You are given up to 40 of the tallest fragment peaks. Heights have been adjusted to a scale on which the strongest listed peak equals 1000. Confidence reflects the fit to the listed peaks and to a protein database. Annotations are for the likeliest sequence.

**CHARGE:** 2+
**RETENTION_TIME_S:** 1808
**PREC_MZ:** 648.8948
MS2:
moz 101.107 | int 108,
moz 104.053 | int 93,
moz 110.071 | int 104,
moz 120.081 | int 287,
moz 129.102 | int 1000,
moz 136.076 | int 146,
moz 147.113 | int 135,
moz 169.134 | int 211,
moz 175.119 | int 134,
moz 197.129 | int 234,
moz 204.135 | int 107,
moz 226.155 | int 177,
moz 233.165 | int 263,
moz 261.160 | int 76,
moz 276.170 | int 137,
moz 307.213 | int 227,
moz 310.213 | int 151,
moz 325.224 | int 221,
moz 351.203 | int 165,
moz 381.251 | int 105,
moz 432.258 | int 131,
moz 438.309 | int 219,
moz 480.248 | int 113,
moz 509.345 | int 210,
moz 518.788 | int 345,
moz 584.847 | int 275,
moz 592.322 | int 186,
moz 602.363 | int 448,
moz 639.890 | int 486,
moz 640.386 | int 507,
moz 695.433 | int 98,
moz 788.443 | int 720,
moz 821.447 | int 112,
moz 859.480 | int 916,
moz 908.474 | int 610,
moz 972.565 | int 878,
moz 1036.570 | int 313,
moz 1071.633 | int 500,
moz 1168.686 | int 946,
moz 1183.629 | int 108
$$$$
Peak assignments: 175.119 y1 | 432.258 y4 | 602.363 y6 | 788.443 y7 | 859.480 y8 | 972.565 y9 | 1071.633 y10 | 1168.686 y11 | 584.847 y11(2+) | 226.155 b2 | 325.224 b3 | 438.309 b4 | 509.345 b5 | 307.213 b3-18 | 101.107 a1 | 639.890 precursor-18(2+) | 640.386 precursor-17(2+) | 169.134 internal PV-28 | 197.129 internal PV | 310.213 internal PVL | 381.251 internal PVLA
Rank 1: KPVLAWGIGLSR
How sure: confident, 99%
PTMs: none | Intensity explained: 64% | Protein: Phenylalanine--tRNA ligase alpha subunit (pheS, Q6LX56) | Location: 460-471 | Species: Methanococcus maripaludis | Precursor neutral mass: 1295.775 Da | Residues the ladder does not order: G7-I8, G9-S11

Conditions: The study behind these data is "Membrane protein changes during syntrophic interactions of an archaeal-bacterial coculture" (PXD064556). The study covers Nitratidesulfovibrio vulgaris str. Hildenborough and Methanococcus maripaludis S2. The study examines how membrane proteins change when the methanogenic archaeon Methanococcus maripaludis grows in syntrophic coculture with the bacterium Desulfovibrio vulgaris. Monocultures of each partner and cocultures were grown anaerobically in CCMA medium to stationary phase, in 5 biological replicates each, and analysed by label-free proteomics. Recorded for this sample: treatment: monoculture; material: whole cells; medium: CCMA medium, anaerobic, 37 °C; time: stationary phase. Digestion of the proteins employed trypsin. The fragmentation method was HCD, and the measurements were made on Orbitrap Exploris 480.